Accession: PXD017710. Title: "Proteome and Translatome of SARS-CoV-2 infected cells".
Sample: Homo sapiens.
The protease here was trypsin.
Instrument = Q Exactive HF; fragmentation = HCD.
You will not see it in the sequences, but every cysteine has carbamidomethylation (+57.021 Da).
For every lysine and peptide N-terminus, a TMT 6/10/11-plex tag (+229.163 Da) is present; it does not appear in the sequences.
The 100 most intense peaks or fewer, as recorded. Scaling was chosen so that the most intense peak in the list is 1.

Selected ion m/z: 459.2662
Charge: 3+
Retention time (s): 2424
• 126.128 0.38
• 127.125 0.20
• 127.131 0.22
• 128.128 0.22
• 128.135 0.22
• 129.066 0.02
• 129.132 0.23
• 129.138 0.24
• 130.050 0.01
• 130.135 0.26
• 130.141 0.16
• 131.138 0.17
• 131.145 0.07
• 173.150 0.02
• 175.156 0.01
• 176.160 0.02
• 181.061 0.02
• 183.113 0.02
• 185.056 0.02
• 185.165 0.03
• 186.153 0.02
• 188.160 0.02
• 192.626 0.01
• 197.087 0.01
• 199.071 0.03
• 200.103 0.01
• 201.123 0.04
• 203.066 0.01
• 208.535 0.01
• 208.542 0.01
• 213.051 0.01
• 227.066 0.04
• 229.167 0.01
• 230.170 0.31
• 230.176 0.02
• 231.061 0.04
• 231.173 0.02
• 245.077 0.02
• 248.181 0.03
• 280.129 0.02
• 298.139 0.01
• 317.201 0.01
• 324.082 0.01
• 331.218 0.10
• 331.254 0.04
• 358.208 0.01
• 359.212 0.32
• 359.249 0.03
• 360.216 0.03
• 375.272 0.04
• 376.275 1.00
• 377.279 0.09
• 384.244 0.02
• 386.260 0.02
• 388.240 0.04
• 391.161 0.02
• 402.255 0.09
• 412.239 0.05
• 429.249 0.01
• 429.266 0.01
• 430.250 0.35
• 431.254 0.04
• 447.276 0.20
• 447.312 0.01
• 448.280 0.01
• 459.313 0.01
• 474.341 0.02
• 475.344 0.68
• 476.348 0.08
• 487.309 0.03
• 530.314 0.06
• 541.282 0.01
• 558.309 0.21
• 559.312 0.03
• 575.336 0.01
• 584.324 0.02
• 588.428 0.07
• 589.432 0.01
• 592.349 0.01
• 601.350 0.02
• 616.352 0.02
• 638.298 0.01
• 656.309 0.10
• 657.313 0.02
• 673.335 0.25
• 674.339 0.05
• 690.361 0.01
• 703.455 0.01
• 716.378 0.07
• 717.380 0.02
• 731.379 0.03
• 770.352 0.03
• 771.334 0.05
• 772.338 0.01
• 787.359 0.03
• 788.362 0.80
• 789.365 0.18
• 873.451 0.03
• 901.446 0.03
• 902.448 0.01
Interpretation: EAQDDLVK (confident)
Chemical formula: C54[13C]8H104N12[15N]2O20
Precursor mass error: +0.5 ppm
Intensity explained: 86%
Bond coverage: 7 of 7
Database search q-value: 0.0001
Organism: Homo sapiens
Neutral mass: 1374.777 Da
Order not fixed by the main ion series: none
Peak annotations: y_1 at 376.275, y_2 at 475.344, y_3 at 588.428, y_4 at 703.455, b_1 at 359.212, b_2 at 430.250, b_3 at 558.309, b_4 at 673.335, b_5 at 788.362, b_6 at 901.446, y_1-NH3 at 359.249, b_2-H2O at 412.239, b_3-NH3 at 541.282, b_4-NH3 at 656.309, b_5-H2O at 770.352, b_5-NH3 at 771.334, a_1 at 331.218, a_2 at 402.255, a_3 at 530.314, a_6 at 873.451, int(AQ) at 200.103, int(DD-CO) at 203.066, int(DD) at 231.061, intact tag at 230.170, reporter at 126.128, reporter at 127.125, reporter at 127.131, reporter at 128.128, reporter at 128.135, reporter at 129.132, reporter at 129.138, reporter at 130.135, reporter at 130.141, reporter at 131.138, reporter at 131.145, intact tag M+1 at 231.173, b_1 M+1 at 360.216, y_1 M+1 at 377.279, b_2 M+1 at 431.254, y_2 M+1 at 476.348, b_3 M+1 at 559.312, y_3 M+1 at 589.432, b_4-NH3 M+1 at 657.313, b_4 M+1 at 674.339, b_5-NH3 M+1 at 772.338, b_5 M+1 at 789.365, b_6 M+1 at 902.448